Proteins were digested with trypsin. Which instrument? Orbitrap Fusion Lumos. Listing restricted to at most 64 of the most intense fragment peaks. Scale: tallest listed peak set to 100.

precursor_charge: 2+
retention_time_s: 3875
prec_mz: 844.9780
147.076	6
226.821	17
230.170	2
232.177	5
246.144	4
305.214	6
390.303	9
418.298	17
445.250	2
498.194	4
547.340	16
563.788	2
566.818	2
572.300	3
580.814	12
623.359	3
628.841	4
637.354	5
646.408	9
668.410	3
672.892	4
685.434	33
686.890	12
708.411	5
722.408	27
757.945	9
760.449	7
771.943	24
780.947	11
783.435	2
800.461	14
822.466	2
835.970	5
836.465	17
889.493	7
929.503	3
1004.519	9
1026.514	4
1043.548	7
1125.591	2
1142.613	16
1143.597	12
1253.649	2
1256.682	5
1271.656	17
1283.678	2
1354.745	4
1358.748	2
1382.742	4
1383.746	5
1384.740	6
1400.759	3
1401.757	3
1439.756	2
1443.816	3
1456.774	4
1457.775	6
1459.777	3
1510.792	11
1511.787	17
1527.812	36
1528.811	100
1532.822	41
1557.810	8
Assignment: [TMTpro]-LEVNEDRIVAVQ
Assignment confidence: almost certain
Modifications: a TMTpro tag on the N-terminus
Theoretical neutral mass: 1687.9429 Da
Precursor neutral mass: 1687.941 Da
Order not shown by the fragments: none
Marked peaks:
m/z 147.076: y1
m/z 246.144: y2
m/z 685.434: y6
m/z 800.461: y7
m/z 929.503: y8
m/z 1043.548: y9
m/z 1142.613: y10
m/z 1271.656: y11
m/z 418.298: b1
m/z 547.340: b2
m/z 646.408: b3
m/z 760.449: b4
m/z 889.493: b5
m/z 1004.519: b6
m/z 580.814: b7++
m/z 637.354: b8++
m/z 686.890: b9++
m/z 1443.816: b10
m/z 722.408: b10++
m/z 771.943: b11++
m/z 668.410: y6-NH3
m/z 783.435: y7-NH3
m/z 1026.514: y9-NH3
m/z 1125.591: y10-NH3
m/z 1253.649: y11-H2O
m/z 1143.597: b7-NH3
m/z 572.300: b7-NH3++
m/z 1256.682: b8-NH3
m/z 628.841: b8-NH3++
m/z 390.303: a1
m/z 835.970: parent-H2O++
m/z 836.465: parent-NH3++
m/z 305.214: intact tag